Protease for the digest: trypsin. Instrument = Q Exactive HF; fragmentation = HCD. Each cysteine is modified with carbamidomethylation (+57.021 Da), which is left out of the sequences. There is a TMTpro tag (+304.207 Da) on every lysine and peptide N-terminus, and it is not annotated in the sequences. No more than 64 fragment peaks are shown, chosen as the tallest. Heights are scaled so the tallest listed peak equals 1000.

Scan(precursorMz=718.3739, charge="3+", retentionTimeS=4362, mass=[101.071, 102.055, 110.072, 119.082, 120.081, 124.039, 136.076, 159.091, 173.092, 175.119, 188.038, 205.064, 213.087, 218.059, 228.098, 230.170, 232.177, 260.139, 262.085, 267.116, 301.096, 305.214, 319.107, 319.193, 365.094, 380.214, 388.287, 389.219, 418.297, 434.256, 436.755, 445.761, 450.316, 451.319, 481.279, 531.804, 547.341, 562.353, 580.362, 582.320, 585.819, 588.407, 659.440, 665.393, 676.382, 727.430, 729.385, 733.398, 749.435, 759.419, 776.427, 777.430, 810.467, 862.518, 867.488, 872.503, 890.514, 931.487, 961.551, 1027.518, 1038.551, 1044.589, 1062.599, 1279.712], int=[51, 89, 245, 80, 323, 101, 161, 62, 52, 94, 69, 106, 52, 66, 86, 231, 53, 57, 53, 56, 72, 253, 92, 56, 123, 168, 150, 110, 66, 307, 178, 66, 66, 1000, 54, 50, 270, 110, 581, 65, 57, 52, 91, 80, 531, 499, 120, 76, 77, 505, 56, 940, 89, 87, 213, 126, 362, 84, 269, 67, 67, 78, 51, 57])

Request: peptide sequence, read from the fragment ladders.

The precursor at m/z 718.3739 with charge 3+ has a neutral mass of 2152.100 Da.

y series, reading in from the C-terminus, initial value water plus a proton (19.018):
y1 451.319: +432.301 = K(+304.21)
y2 580.362: +129.043 = E
y3 727.430: +147.068 = F
y5 931.487: +204.057 = a gap consistent with G + M(+15.99)
Final y -> MH+: 1221.62 = a gap of unknown composition

b ladder, starting at 1.007 for a proton, read from the N-terminus:
b1 434.256: +433.249 = E with the terminal +304.21
b2 547.341: +113.085 = L/I
b3 676.382: +129.041 = E
b4 777.430: +101.048 = T
b5 890.514: +113.084 = L/I
b6 961.551: +71.037 = A
b7 1062.599: +101.048 = T

From b 1062.599, y 931.487 and the neutral mass: 160.03 = C(+57.02)

What the steps support is ELETLATC[204.057 Da]FEK; they leave the rest open. I and L are not distinguished.

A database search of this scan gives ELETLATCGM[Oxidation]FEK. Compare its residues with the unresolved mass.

GM[Oxidation] accounts for the 204.057 gap (calc. 204.057).
Its calculated mass is 2152.104 Da, and the precursor gives 2152.100.

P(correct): 99%
Fragment matches: 102.055 imm E | 120.081 imm F | 173.092 internal AT | 205.064 internal GM[Oxidation] | 218.059 internal CG | 262.085 internal TC | 301.096 internal TCG-H2O | 305.214 tag ion | 319.107 internal TCG | 365.094 internal CGM[Oxidation] | 434.256 b1 | 451.319 y1 | 547.341 b2 | 562.353 y2-H2O | 580.362 y2 | 676.382 b3 | 727.430 y3 | 749.435 a4 | 759.419 b4-H2O | 777.430 b4 | 810.467 y4-CH4SO | 862.518 a5 | 867.488 y5-CH4SO | 872.503 b5-H2O | 890.514 b5 | 931.487 y5 | 961.551 b6 | 1027.518 y6-CH4SO | 1044.589 b7-H2O | 1062.599 b7